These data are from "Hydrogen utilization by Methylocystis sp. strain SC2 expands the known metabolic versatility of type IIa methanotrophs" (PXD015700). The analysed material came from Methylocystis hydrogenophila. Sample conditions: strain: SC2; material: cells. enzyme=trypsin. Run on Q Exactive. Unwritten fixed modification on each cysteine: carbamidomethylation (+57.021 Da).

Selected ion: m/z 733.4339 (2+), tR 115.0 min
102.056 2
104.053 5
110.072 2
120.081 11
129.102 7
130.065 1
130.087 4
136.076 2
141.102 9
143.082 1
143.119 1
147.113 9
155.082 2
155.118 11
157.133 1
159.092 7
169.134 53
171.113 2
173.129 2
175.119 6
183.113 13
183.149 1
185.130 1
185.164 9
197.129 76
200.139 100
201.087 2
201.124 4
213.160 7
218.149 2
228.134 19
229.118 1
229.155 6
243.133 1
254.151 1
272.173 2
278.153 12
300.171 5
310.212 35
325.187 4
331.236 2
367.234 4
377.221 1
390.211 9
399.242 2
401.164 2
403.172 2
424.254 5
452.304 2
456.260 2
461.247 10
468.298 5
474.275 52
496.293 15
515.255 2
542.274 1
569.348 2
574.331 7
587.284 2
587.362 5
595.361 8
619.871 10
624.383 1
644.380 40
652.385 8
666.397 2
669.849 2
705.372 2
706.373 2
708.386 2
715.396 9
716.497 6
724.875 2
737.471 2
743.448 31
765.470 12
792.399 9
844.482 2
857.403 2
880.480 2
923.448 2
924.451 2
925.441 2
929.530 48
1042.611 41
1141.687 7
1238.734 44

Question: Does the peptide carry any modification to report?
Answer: Modifications to report: none.

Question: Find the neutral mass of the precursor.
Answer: The expression (m/z − 1.00728) × 2 evaluates to 1464.853 Da.

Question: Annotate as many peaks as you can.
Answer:
  200.139 a(2)
  197.129 internal-PV
  169.134 internal-PV-CO
  474.275 y(4)
  929.530 y(8)
  1238.734 y(11)
  1042.611 y(9)
  644.380 y(6)
  310.212 internal-IPV
  743.448 y(7)
  228.134 b(2)
  496.293 internal-PVIW
  278.153 y(2)
  619.871 y(11)^2+
  147.113 y(1)
  652.385 internal-PVIWVG
  595.361 internal-PVIWV
  129.102 y(1)-H2O
  159.092 immonium W
  1141.687 y(10)
  104.053 immonium M
  300.171 internal-IW
  587.362 y(5)
  424.254 b(4)
  367.234 internal-VGLP
  325.187 b(3)
  130.087 y(1)-NH3
  456.260 internal-IWVG
  399.242 internal-VIW
  272.173 internal-IW-CO
  171.113 internal-GL
  143.119 internal-GL-CO
  377.221 y(3)

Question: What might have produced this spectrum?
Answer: NIPVIWVGLPVMK (0.99)
Likely interfering peptide: IVDLNCASIESAMSMIAGSAR (3+, m/z 732.69): y(1) 175.119, b(2) 213.160, y(4) 390.211, y(5) 461.247, y(6) 574.331, y(7) 705.372, y(8) 792.399, y(9) 923.448